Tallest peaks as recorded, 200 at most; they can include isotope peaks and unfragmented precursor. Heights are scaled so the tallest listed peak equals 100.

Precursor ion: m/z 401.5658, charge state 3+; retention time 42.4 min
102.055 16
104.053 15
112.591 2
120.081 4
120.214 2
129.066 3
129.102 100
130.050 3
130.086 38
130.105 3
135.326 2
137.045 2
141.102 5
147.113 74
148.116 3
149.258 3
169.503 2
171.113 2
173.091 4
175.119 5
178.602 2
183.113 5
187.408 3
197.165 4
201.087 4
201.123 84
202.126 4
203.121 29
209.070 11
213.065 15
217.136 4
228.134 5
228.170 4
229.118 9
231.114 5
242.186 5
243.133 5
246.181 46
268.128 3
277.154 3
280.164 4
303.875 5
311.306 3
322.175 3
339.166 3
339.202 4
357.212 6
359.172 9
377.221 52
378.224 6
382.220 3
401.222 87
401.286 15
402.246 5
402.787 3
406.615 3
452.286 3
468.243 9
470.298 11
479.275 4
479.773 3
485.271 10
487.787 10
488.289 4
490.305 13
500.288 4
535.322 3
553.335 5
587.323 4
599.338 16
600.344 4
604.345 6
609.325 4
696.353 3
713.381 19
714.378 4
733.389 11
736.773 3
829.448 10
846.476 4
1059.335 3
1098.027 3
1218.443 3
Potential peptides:
1) DLKLENIMVK (99%)
Chemical formula: C53H95N13O16S; Calculated mass: 1201.6740 Da; Error: +1.3 ppm; Matched intensity: 72%; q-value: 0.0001; Precursor neutral mass: 1201.676 Da; Residues whose order the peaks leave open: D1-L2
Explained peaks: imm E = 102.055; imm M = 104.053; y1-H2O = 129.102; y1-NH3 = 130.086; y1-H2O 13C = 130.105; y1 = 147.113; y1 13C = 148.116; a2 = 201.123; a2 13C = 202.126; internal-MV-CO = 203.121; internal-NI = 228.134; y2-H2O = 228.170; b2 = 229.118; internal-MV = 231.114; internal-LK = 242.186; internal-LE = 243.133; y2 = 246.181; b3-H2O = 339.202; b3 = 357.212; internal-NIM = 359.172; y3 = 377.221; y3 13C = 378.224; b4-H2O = 452.286; b4 = 470.298; y8-NH3^2 = 479.275; y8-NH3^2 13C = 479.773; internal-KLEN = 485.271; y8^2 = 487.787; y8^2 13C = 488.289; y4 = 490.305; y9-H2O^2 = 535.322; y5-NH3 = 587.323; b5 = 599.338; b5 13C = 600.344; y5 = 604.345; b6-NH3 = 696.353; b6 = 713.381; b6 13C = 714.378; y6 = 733.389; y7-NH3 = 829.448; y7 = 846.476

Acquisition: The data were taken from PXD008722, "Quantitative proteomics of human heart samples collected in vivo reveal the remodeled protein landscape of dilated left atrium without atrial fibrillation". Taxon: Homo sapiens. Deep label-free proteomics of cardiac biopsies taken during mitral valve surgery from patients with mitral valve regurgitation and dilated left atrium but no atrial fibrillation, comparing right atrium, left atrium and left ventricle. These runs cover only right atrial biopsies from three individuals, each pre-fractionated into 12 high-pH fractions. Proteins were proteolysed with trypsin. Data were collected with HCD fragmentation on Q Exactive.